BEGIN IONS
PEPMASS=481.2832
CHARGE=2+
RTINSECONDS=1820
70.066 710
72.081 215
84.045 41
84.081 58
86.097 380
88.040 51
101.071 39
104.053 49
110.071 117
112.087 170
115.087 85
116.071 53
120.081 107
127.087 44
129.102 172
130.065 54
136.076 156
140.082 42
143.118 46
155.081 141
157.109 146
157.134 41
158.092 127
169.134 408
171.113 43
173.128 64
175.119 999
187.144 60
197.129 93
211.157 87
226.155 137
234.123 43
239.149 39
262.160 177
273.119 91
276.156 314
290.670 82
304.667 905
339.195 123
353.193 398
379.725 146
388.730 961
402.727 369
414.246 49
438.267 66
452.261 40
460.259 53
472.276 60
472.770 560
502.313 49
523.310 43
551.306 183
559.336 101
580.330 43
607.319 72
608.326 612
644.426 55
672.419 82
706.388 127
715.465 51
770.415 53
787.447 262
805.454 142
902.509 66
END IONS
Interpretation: RVVFGLDR (confidence 99%)
Mods: none | Molecular formula: C43H72N14O11 | Calculated mass: 960.5505 Da | Matched intensity: 34% | Bonds covered: 7 of 7 | Taxon: Frankia alni | Observed mass: 960.552 Da
Peaks accounted for:
y(1) 175.12
y(5) 607.32
y(6) 706.39
y(7) 805.45
b(4) 502.31
b(5) 559.34
b(6) 672.42
b(7) 787.45
y(1)-H2O 157.11
y(1)-NH3 158.09
y(2)-NH3 273.12
b(2)-NH3 239.15
b(7)-NH3 770.42
a(6) 644.43
precursor-H2O^2 472.28
precursor-NH3^2 472.77
Imm-V 72.08
Imm-L/I 86.10
Imm-D 88.04
Imm-R-NH3 112.09
Imm-F 120.08

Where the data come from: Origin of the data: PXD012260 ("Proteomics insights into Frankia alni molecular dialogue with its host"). organism=Frankia alni ACN14a. Sample details: strain: ACN14a. The protease here was trypsin. Data acquired on Q Exactive.